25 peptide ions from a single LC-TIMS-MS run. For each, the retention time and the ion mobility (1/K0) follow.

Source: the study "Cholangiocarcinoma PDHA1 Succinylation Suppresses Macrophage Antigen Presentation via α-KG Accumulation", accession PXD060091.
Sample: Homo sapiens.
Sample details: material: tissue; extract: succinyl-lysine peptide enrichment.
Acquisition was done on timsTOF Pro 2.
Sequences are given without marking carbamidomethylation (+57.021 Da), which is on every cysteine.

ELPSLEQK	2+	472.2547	18.1	0.814
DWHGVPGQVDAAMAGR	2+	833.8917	30.0	1.045
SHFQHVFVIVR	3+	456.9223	23.7	0.832
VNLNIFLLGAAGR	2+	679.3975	54.2	0.980
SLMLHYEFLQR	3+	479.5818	37.6	0.770
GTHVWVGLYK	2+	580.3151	24.8	0.886
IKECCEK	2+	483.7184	0.3	0.820
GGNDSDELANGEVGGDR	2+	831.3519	12.3	1.021
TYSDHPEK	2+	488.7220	4.2	0.812
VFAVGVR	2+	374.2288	20.5	0.733
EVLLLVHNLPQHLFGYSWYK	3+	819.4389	53.4	1.000
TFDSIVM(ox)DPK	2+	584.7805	23.6	0.913
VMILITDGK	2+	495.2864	31.9	0.835
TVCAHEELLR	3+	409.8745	13.1	0.783
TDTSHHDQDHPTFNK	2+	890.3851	5.5	1.058
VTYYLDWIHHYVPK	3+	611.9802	43.2	0.876
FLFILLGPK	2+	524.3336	56.8	0.870
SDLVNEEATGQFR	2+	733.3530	22.9	0.982
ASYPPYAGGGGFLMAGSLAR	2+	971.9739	46.9	1.162
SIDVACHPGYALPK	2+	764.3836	24.0	1.027
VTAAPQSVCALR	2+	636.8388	19.3	0.917
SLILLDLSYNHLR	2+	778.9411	48.3	1.086
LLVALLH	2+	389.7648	41.2	0.777
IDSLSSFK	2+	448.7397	21.4	0.799
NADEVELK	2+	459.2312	10.8	0.779